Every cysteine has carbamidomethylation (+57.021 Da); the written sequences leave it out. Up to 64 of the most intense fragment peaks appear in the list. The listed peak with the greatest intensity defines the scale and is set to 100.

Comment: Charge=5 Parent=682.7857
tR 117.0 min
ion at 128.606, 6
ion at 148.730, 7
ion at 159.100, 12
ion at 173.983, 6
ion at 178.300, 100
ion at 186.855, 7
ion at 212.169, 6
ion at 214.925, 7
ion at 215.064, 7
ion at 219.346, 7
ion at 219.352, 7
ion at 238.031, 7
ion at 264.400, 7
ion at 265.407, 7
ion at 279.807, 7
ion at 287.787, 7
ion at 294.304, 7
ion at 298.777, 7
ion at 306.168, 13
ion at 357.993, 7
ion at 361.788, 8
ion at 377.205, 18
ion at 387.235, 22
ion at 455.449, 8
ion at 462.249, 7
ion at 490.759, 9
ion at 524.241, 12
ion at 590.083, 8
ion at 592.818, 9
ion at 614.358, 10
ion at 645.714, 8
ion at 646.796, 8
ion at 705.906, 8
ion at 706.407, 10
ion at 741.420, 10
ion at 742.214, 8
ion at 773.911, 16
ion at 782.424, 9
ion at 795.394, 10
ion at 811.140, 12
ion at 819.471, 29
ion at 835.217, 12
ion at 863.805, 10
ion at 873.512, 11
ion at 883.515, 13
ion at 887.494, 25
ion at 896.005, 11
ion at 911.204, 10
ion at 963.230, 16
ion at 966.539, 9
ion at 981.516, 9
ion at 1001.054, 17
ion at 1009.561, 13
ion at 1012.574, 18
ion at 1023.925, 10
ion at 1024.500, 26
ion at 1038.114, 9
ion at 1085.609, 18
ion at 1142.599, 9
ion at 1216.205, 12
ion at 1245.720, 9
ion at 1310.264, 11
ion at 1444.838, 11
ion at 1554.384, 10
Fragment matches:
  159.100 z1
  306.168 z2
  377.205 z3
  524.241 z4
  795.394 z7
  462.249 z8(2+)
  490.759 z9(2+)
  773.911 z14(2+)
  887.494 z16(2+)
  1001.054 z19(2+)
  387.235 c4
  614.358 c6
  705.906 c15(2+)
  741.420 c16(2+)
  819.471 c18(2+)
  883.515 c19(2+)
  1038.114 c22(2+)
  1216.205 c25(2+)
  811.140 c25(3+)
  963.230 c30(3+)
  981.516 z9+1
  706.407 c15(2+) M+1
Leading candidate: GALQNIIPASTGAAKAVGKVIPELNGKLTGM(ox)AFR
Posterior probability: 0.90
Mods: oxidation on M31
Monoisotopic mass: 3408.8915 Da
Precursor mass error: +0.2 ppm
Explained intensity: 38%
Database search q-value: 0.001
From protein: Glyceraldehyde-3-phosphate dehydrogenase (GAPDH, P04406)
Protein positions: 201-234
Order taken from the database: G1-Q4, N5-I6, I7-K15, V17-G18, I21-P22, E23-N25, L28-G30

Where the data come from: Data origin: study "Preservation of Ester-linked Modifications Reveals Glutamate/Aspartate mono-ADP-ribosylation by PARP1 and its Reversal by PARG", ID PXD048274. Taxonomy: Homo sapiens. The sample: strain: U2OS; material: cells; genotype: HPF1 knockout; treatment: hydrogen peroxide; dose: 2 mM; time: 10 min; extract: whole cell lysate, mono-ADP-ribose peptide enrichment. The sample was digested using trypsin. Measured on Orbitrap Fusion Lumos (ETD).